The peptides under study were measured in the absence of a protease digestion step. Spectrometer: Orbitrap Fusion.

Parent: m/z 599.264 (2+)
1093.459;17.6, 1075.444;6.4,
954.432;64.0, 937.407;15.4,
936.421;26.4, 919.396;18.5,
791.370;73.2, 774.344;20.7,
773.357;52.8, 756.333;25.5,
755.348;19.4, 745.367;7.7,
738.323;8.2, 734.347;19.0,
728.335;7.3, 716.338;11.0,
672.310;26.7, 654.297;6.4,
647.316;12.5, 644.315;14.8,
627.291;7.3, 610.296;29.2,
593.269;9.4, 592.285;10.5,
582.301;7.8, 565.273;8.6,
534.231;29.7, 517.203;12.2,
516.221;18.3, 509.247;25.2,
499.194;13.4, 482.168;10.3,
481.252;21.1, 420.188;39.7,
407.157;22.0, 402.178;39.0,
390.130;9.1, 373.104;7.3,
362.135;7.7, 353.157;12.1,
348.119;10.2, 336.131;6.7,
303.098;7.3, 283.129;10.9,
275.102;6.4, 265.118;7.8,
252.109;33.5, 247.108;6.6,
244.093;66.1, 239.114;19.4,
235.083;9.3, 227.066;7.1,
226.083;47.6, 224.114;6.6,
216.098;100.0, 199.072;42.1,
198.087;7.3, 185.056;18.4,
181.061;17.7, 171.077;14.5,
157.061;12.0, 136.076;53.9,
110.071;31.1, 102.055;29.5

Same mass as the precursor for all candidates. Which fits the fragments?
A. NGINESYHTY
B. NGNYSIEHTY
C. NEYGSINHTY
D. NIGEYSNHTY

The answer is NEYGSINHTY, option C.

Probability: 99%
Fragment annotation:
y2	283.129
y3	420.188
y4	534.231
y5	647.316
y6	734.347
y7	791.370
y8	954.432
b2	244.093
b3	407.157
y2-H2O	265.118
y3-H2O	402.178
y4-H2O	516.221
y4-NH3	517.203
y6-H2O	716.338
y7-H2O	773.357
y7-NH3	774.344
y8-H2O	936.421
y8-NH3	937.407
b2-H2O	226.083
b2-NH3	227.066
b3-NH3	390.130
a2	216.098
int(NH-CO)	224.114
int(HT)	239.114
int(NH)	252.109
int(NHT)	353.157
imm E	102.055
imm H	110.071
imm Y	136.076